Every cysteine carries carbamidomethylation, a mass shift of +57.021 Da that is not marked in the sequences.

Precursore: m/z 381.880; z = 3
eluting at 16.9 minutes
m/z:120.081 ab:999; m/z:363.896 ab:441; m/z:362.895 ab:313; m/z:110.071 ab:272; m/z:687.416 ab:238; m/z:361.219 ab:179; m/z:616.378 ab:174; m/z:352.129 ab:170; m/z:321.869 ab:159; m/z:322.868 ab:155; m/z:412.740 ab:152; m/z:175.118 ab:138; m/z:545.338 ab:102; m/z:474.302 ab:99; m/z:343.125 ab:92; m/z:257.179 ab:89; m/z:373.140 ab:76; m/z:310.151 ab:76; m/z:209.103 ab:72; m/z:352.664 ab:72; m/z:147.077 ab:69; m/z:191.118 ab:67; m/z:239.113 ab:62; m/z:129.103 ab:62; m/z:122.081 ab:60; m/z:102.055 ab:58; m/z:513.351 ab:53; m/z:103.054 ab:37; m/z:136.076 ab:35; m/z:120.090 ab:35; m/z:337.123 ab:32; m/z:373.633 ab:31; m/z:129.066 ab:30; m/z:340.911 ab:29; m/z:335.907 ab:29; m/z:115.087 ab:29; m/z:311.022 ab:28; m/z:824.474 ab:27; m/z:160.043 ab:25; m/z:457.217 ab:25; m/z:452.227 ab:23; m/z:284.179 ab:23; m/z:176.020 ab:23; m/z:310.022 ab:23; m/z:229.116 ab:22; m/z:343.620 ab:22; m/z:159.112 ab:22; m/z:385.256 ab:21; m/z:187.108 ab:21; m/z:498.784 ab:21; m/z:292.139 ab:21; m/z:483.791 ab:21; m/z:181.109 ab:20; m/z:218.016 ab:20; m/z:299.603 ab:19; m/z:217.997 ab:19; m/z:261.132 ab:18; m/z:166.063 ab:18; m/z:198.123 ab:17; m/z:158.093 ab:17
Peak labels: 175.118 [y1], 361.219 [y3], 474.302 [y4], 545.338 [y5], 616.378 [y6], 687.416 [y7], 824.474 [y8], 412.740 [y8^2], 498.784 [y10^2], 457.217 [b4], 229.116 [b4^2], 158.093 [y1-NH3], 191.118 [a2], 159.112 [internal-SV-CO], 181.109 [internal-HA-CO], 187.108 [internal-SV], 209.103 [internal-HA], 239.113 [internal-TH], 292.139 [internal-ATH-H2O], 310.151 [internal-ATH], 110.071 [Imm-H], 120.081 [Imm-F]
Sequence: FATHAAALSVR - confident
Modifications: none | Calculated mass: 1142.6196 Da | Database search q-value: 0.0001 | Taxon: Mus musculus

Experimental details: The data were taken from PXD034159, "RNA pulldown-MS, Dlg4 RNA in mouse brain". Taxonomy: Mus musculus. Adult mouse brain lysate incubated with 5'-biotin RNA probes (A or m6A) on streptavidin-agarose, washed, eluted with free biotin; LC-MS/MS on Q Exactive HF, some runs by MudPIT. Conditions of this sample: material: brain lysate; extract: RNA pulldown eluate (biotin elution). The enzyme used for digestion was trypsin. Data acquired on Q Exactive HF.